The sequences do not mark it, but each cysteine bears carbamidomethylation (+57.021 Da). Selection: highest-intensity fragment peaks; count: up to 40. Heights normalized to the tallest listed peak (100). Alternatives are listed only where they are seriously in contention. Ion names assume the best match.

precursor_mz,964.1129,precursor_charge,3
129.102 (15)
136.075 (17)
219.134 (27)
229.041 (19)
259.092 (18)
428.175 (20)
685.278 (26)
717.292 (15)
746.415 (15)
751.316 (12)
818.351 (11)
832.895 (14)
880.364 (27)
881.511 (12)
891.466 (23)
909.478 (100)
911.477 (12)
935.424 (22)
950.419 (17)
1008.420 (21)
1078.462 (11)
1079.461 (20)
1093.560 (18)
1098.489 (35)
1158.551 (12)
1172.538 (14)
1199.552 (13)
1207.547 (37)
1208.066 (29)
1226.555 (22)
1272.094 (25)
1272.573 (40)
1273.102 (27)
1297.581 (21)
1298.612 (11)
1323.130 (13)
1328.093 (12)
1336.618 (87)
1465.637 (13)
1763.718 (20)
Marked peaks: 909.48 [b(7)] | 1336.62 [b(23)++] | 1207.55 [b(21)++] | 1098.49 [y(9)] | 219.13 [y(2)] | 1272.09 [b(22)++] | 891.47 [b(7)-H2O] | 1226.56 [y(10)] | 935.42 [y(8)] | 1297.58 [y(11)] | 428.18 [internal PSGGE] | 1093.56 [b(9)] | 259.09 [internal EE] | 136.08 [imm(Y)] | 746.42 [b(6)] | 832.90 [b(15)++] | 1328.09 [b(23)-NH3++]
Rank 1: KFIQQTYPSGGEEQAQYCRAAEELS
ID confidence: 90%
Modifications: only the fixed ones; Chemical formula: C124H188N34O44S; Monoisotopic mass: 2889.3239 Da; Precursor error: -2.4 ppm; Intensity explained: 55%; Cleavages seen: 10 of 24; Protein match: Programmed cell death 6-interacting protein (PDCD6IP, Q8WUM4); Location: 23-47; Protein's organism: Homo sapiens; Neutral mass: 2889.317 Da; Order not shown by the fragments: K1-T6, P8-S9, G10-Q14, C18-A21, L24-S25

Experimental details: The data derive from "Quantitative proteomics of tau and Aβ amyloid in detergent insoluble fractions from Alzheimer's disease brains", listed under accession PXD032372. The sample under study is from Homo sapiens. Conditions of this sample: material: frontal cortex; clinical group: Alzheimer's disease. Protease: Lys-N. The instrument in this experiment was Orbitrap Eclipse; ions were fragmented by HCD.